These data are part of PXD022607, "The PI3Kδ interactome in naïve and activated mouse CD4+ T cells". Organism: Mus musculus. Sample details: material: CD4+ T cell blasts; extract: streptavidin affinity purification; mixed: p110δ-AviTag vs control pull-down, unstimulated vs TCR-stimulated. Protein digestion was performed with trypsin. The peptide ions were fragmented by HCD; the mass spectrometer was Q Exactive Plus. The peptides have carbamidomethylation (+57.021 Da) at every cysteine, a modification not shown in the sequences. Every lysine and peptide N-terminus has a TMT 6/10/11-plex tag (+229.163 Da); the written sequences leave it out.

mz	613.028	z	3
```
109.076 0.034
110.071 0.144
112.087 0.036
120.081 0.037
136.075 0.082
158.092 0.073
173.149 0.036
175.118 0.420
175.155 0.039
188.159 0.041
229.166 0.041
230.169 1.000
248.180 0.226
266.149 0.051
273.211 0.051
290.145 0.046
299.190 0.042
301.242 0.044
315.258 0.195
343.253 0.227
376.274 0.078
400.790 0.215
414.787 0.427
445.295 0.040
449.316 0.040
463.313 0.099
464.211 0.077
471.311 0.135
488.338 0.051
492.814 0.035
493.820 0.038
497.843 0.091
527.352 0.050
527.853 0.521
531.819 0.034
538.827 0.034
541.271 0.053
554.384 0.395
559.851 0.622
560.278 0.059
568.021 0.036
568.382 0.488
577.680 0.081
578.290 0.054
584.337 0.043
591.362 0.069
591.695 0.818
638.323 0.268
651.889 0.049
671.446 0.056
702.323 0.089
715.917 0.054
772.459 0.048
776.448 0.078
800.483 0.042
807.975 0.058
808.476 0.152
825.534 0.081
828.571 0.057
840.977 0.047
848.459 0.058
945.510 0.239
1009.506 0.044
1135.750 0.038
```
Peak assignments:
immonium R-NH3 112.087
y1-NH3 158.092
y1 175.118
intact tag 230.169
int. PPA 266.149
y2 290.145
a1 315.258
b1 343.253
b3++ 414.787
b4++ 463.313
b2 471.311
y5-CH4SO 541.271
b6++ 568.382
parent-CH4SO+++ 591.695
y6-CH4SO 638.323
y6 702.323
b3 828.571
y8-CH4SO 848.459
y9-CH4SO 945.510
y9 1009.506
b6 1135.750
Leading candidate: IQKPPLPPAM(ox)DR, probability 99%
Mods: oxidation on M10; Calculated monoisotopic mass: 1836.0697 Da; Share of listed intensity explained: 54%; Backbone bonds with an ion: 7 of 11; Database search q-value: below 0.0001